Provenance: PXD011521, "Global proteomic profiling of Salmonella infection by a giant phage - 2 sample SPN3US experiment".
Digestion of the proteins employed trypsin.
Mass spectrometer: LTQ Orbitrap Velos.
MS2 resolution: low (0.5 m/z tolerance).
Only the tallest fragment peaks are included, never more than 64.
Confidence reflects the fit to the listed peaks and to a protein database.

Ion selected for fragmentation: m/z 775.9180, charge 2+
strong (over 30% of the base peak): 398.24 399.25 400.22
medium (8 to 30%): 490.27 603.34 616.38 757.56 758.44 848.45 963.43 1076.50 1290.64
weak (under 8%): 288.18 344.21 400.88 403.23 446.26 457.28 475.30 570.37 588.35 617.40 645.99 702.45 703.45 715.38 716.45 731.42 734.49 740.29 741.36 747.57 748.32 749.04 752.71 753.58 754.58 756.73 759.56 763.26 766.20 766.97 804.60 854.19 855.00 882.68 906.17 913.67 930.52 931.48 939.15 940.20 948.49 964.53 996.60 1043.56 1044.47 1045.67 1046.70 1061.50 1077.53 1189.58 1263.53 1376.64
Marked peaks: y2+ (288.18); y3+ (403.23); y4+ (490.27); y5+ (603.34); y6+ (734.49); y7+ (848.45); y8+ (963.43); y9+ (1076.50); y10+ (1189.58); y11+ (1290.64); y12++ (702.45); b4+ (475.30); b5+ (588.35); b6+ (703.45); b8+ (948.49); b9+ (1061.50); b11+ (1263.53); b12+ (1376.64); b3-H2O+ (344.21); b4-H2O+ (457.28); b5-H2O+ (570.37); b8-H2O+ (930.52); b9-H2O+ (1043.56); p-H2O++ (766.97); y8+ isotope (964.53); y9+ isotope (1077.53)
Hits:
1. FITIIN[+0.9840]NMLSDIR	98%
Modified residues: deamidation on N6
Formula: C69H115N17O21S
Theoretical neutral mass: 1549.8174 Da
Error: +2.6 ppm
Share of listed intensity explained: 32%
Backbone bonds with an ion: 12 of 12
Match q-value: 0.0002